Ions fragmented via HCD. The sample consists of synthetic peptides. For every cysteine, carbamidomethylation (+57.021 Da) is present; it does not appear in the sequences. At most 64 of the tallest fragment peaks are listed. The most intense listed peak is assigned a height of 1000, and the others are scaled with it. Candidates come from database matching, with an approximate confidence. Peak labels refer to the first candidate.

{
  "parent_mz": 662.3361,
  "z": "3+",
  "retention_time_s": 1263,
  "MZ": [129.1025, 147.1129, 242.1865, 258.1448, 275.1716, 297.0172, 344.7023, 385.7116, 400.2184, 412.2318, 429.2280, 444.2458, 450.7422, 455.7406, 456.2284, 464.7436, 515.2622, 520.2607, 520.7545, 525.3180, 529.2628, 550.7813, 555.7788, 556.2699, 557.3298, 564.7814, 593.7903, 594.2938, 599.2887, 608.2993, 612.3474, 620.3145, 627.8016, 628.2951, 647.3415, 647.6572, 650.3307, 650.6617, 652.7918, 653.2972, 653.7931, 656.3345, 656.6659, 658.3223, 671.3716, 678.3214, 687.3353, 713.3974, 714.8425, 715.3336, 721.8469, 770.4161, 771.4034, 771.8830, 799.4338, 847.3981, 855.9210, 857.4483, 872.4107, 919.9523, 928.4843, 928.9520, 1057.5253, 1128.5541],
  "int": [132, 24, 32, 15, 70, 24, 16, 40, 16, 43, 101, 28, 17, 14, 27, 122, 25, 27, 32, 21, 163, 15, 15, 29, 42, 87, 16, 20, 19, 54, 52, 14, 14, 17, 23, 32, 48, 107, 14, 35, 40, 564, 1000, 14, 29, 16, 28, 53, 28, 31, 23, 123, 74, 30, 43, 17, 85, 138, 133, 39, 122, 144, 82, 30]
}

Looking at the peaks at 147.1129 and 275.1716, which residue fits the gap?
The peaks are 128.0587 apart, matching glutamine (Q) with residue mass 128.0586.

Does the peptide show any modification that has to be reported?
No modification to report.

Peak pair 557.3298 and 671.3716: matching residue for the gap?
It works out to 114.0418, which fits asparagine (N) (residue mass 114.0429).

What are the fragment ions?
y1 +K	147.1129
y2 +Q	275.1716
y3 +H	412.2318
y4 +L	525.3180
y5 +S	612.3474
y6 +T	713.3974
y7 +G	770.4161
y7²⁺	385.7116
y8 +S	857.4483
y8²⁺	429.2280
y11²⁺ +EEA	593.7903
y13²⁺ +NQ	714.8425
y16²⁺ +SDI	872.4107
y17²⁺ +L	928.9520
b2 +KL	242.1865
b4 +SD	444.2458
b5 +I	557.3298
b6 +N	671.3716
b7 +Q	799.4338
b7²⁺	400.2184
b8 +E	928.4843
b8²⁺	464.7436
b9 +E	1057.5253
b9²⁺	529.2628
b10 +A	1128.5541
b10²⁺	564.7814
b11²⁺ +S	608.2993
b13²⁺ +GT	687.3353
b16²⁺ +SLH	855.9210
b17²⁺ +Q	919.9523
y1-H2O	129.1025
y2-NH3	258.1448
b8-H2O²⁺	455.7406
b8-NH3²⁺	456.2284
b9-H2O²⁺	520.2607
b9-NH3²⁺	520.7545
b10-H2O²⁺	555.7788
b10-NH3²⁺	556.2699
b11-H2O²⁺	599.2887
b12-H2O²⁺	627.8016
b12-NH3²⁺	628.2951
b13-H2O²⁺	678.3214
b14-H2O²⁺	721.8469
b16-NH3²⁺	847.3981
prec-H2O³⁺	656.3345
prec-NH3³⁺	656.6659
y11²⁺ 13C	594.2938

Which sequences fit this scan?
KLSDINQEEASGTSLHQK (prob. 99%)

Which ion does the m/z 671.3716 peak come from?
m/z 671.3716 is identified as b6, representing the first 6 residues (KLSDIN), charge 1+.

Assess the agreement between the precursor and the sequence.
The calculated value is m/z 662.3360, and the resulting error is +0.2 ppm.